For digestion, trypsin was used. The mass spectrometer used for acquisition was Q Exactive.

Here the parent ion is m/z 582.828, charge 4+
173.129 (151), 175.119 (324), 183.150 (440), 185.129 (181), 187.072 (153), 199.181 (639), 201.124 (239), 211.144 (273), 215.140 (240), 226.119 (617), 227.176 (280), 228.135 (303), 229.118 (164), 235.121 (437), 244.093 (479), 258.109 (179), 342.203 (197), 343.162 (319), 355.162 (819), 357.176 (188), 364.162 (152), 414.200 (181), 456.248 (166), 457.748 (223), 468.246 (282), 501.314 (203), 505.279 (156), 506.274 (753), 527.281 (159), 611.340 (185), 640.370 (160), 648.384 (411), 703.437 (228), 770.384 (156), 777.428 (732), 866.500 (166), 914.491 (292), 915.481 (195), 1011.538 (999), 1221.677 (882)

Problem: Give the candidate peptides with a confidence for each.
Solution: LLDAGVAPQEIPLPHEFLVNR, probability 99%

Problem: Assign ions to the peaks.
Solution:
y1 175.12
int(IP-CO) 183.15
int(DA) 187.07
a2 199.18
int(LD-CO) 201.12
int(IP) 211.14
int(PQ) 226.12
b2 227.18
int(AGV) 228.14
int(LD) 229.12
int(PH) 235.12
int(DAG) 244.09
int(QE) 258.11
b3 342.20
int(DAGV) 343.16
int(PQE) 355.16
int(LDAG) 357.18
int(PHE) 364.16
y7^2 457.75
int(PQEI) 468.25
y4 501.31
y8^2 506.27
y10^2 611.34
b7 640.37
y5 648.38
y6 777.43
y7 914.49
y8 1011.54
y10 1221.68

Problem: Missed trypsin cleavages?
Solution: The peptide contains none.

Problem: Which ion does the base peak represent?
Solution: At m/z 1011.538: y8, corresponding to the last 8 residues (PHEFLVNR), charge 1+.